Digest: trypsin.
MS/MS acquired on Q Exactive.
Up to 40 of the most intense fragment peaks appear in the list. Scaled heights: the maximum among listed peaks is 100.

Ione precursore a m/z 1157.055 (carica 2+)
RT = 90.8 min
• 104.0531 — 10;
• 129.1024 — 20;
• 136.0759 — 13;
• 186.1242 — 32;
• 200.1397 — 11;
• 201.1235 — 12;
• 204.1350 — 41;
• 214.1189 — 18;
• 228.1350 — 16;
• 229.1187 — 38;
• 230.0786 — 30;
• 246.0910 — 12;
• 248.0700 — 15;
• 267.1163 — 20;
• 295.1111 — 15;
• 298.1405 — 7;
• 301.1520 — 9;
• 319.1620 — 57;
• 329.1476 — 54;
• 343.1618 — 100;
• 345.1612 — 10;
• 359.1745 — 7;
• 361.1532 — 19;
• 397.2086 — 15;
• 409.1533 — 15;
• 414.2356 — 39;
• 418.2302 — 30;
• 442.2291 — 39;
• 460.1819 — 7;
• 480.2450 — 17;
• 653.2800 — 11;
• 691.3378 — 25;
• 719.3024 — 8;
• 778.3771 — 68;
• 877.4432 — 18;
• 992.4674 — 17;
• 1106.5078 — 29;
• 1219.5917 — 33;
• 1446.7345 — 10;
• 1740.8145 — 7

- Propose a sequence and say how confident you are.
  LDNVMYMNIINDVSCLVDNK
How sure: 99%

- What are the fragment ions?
  imm(M) (104.0531), y1-H2O (129.1024), imm(Y) (136.0759), int NV-CO (186.1242), int NI-CO (200.1397), a2 (201.1235), int NV (214.1189), int NI (228.1350), b2 (229.1187), int DN (230.0786), int MN (246.0910), int MY-CO (267.1163), int MY (295.1111), int DNV (329.1476), b3 (343.1618), int NVM (345.1612), int MNI (359.1745), int YMN (409.1533), a4 (414.2356), b4 (442.2291), int DNVM (460.1819), y6 (691.3378), b6-NH3 (719.3024), y7 (778.3771), y8 (877.4432), y9 (992.4674), y10 (1106.5078), y11 (1219.5917), y13 (1446.7345), y15 (1740.8145)

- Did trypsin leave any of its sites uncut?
  No missed sites.

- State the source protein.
  Transposase (putative) YhgA-like domain-containing protein (HMPREF9195_00095, A0AA87NSU3, Treponema medium), residues 50 to 69.

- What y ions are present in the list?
  y6, y7, y8, y9, y10, y11, y13 and y15.

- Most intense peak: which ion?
  The ion observed at m/z 343.1618 is b3. It represents the first 3 residues (LDN), charge 1+.